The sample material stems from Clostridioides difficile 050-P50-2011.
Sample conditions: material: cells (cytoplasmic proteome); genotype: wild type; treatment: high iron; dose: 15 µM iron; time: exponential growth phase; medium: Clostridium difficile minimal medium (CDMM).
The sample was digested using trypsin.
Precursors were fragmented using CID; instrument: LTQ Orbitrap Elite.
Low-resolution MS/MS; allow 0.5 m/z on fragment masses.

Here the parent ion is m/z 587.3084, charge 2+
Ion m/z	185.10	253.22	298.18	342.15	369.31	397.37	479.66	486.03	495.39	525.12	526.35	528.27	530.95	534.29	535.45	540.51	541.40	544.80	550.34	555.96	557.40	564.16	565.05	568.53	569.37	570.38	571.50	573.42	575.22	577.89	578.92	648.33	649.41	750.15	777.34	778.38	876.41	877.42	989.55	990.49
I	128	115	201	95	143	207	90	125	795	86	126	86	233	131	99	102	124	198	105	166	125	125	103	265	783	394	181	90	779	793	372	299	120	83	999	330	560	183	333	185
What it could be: {"IALVENDSNAK": "very strong, 99%"}
Explained intensity: 55%; Cleavages seen: 6 of 10
Interpreted peaks:
m/z 777.34: y7+
m/z 495.39: y9++
m/z 577.89: parent-H2O++
m/z 876.41: y8+
m/z 989.55: y9+
m/z 778.38: y7+ isotope
m/z 648.33: y6+
m/z 530.95: y10++
m/z 397.37: b4+
m/z 298.18: b3+
m/z 990.49: y9+ isotope
m/z 877.42: y8+ isotope
m/z 369.31: a4+
m/z 534.29: y5+
m/z 185.10: b2+
m/z 526.35: b5+
m/z 649.41: y6+ isotope